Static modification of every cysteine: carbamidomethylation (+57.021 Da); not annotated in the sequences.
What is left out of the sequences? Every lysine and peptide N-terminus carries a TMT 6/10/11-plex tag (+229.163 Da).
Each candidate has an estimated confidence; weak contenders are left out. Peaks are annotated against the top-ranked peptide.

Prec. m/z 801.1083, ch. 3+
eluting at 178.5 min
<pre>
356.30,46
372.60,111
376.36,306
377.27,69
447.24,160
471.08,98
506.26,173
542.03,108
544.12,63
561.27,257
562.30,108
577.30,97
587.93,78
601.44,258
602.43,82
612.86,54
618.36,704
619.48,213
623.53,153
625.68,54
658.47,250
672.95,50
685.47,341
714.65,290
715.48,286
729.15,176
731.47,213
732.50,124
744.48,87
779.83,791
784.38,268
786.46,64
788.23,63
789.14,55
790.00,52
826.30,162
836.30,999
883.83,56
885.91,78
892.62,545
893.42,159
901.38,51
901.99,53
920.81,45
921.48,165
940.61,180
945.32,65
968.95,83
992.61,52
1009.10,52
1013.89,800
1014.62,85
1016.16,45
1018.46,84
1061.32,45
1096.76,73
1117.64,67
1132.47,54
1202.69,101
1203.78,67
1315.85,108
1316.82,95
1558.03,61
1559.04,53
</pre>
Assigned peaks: 376.36 = y1+; 447.24 = y2+; 561.27 = y3+; 562.30 = y3+ isotope; 601.44 = y4-NH3+ or b8++; 618.36 = y4+; 619.48 = y4+ isotope; 731.47 = y5+; 732.50 = y5+ isotope; 779.83 = y12++ or b11++; 786.46 = b4+; 836.30 = b12++; 892.62 = b13++; 921.48 = b14++; 940.61 = b6-H2O+; 968.95 = b15-H2O++; 1013.89 = b16++; 1202.69 = b8+; 1203.78 = b8+ isotope; 1315.85 = b9+; 1316.82 = b9+ isotope
Peptide call: FYFVGDEDLLEIIGNAK
Certainty: 99%
Molecular formula: C107[13C]8H175N21[15N]2O32 | Precursor mass error: +2.0 ppm | Backbone bonds with an ion: 8 of 16 | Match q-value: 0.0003 | Measured neutral mass: 2400.303 Da

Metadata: The sample comes from Paratrimastix pyriformis. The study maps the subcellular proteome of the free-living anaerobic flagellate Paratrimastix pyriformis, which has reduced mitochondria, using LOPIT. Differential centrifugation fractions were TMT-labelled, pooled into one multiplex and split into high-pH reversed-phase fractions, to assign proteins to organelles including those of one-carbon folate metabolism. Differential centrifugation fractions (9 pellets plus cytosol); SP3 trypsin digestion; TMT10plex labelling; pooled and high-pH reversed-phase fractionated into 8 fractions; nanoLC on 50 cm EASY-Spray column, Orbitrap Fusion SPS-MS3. Sample details: material: cells; tmt channels: differential centrifugation subcellular fractions (LOPIT). The peptides come from proteins digested with trypsin. Mass spectrometer: Orbitrap Fusion. Fragmentation method: CID. Expect fragment mass errors of up to 0.5 m/z.